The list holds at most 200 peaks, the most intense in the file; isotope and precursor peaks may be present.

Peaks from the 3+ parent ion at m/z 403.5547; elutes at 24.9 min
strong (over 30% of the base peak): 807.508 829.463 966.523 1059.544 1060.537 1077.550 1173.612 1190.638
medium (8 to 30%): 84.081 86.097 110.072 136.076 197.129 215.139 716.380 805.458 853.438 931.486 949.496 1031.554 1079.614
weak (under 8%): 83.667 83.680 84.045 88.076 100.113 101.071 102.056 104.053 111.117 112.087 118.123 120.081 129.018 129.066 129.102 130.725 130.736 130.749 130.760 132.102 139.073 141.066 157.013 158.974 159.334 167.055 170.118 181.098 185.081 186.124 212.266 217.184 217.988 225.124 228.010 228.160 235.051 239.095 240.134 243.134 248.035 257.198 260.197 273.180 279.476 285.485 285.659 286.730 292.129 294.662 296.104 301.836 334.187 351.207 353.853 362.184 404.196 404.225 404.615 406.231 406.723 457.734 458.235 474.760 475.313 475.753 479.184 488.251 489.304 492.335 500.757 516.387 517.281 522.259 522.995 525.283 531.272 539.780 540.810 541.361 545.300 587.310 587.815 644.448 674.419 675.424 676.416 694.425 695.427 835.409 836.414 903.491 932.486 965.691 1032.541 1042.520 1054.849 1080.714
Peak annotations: y(1)+ +L at 132.102, y(4)+ +REQ at 545.300, y(5)++ +R at 351.207, y(6)+ +Q at 829.463, y(7)+ +H at 966.523, y(8)+ +L at 1079.614, b(2)+ +EL at 243.134, b(7)+ at 949.496, b(8)+ +Q at 1077.550, y(6)-H2O++ at 406.231, y(6)-NH3++ at 406.723, y(7)-H2O++ at 474.760, b(2)-H2O+ at 225.124, b(3)-H2O+ at 362.184, b(7)-H2O+ at 931.486, b(8)-H2O+ at 1059.544, a(1)+ at 102.056, a(2)+ at 215.139, imm(E-H2O) at 84.045, imm(L/I) at 86.097, imm(Q) at 101.071, imm(H) at 110.072, imm(R-NH3) at 112.087, b(7)-H2O+ 13C at 932.486
Proposed sequence: ELHQRREQL (very high)
Calculated monoisotopic mass: 1207.6422 Da
Matched intensity: 48%
Protein match: DISP complex protein LRCH3 (LRCH3, Q96II8)
Protein positions: 467-475
Taxon: Homo sapiens

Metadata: The origin of the sample is Homo sapiens. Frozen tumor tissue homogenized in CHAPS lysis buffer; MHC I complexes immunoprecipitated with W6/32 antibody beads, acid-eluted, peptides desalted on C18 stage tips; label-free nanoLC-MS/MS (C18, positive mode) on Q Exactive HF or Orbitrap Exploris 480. Conditions of this sample: material: lung tumor tissue; clinical group: non-small cell lung carcinoma; extract: MHC class I immunoprecipitation (W6/32), eluted peptides. Digestion protocol: none (no protease).